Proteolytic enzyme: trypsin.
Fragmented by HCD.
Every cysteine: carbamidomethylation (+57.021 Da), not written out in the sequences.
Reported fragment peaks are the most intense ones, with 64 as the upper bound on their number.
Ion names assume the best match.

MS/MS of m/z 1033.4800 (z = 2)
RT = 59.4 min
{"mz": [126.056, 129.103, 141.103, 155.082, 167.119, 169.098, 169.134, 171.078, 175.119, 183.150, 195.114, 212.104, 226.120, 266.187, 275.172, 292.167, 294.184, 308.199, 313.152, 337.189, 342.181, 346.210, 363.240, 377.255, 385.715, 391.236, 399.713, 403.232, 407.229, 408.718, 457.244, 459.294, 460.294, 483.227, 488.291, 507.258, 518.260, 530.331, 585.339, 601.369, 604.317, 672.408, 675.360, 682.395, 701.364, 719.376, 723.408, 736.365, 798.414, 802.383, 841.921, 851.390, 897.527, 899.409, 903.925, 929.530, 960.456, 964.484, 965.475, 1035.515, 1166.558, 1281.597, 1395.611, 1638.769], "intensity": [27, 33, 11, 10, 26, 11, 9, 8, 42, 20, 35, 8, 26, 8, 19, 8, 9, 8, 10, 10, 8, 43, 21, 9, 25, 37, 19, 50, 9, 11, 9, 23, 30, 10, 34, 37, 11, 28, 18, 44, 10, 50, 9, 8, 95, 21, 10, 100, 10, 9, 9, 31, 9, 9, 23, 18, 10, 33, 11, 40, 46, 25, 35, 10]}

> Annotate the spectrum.
y1 +R (175.119), y3 +LD (403.232), y4 +D (518.260), y6 +AF (736.365), y7 +D (851.390), y8 +L (964.484), y9 +A (1035.515), y10 +M (1166.558), y11 +D (1281.597), y12 +N (1395.611), y15 +GSV (1638.769), y17^2 +PA (903.925), int. PAG (226.120), int. PAGS (313.152)

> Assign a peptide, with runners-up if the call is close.
MKPAGSVNDMALDAFDLDR
Confidence in the match: 90%
Close rivals: none close

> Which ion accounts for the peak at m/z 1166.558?
The annotation at m/z 1166.558 is y10, which stands for the last 10 residues (MALDAFDLDR), charge 1+.

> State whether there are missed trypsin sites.
There are none.

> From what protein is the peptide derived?
Ena/VASP-like protein (EVL, Q9UI08), residues 364 to 382.

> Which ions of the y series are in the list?
y1, y3, y4, y6, y7, y8, y9, y10, y11, y12, y15 and y17.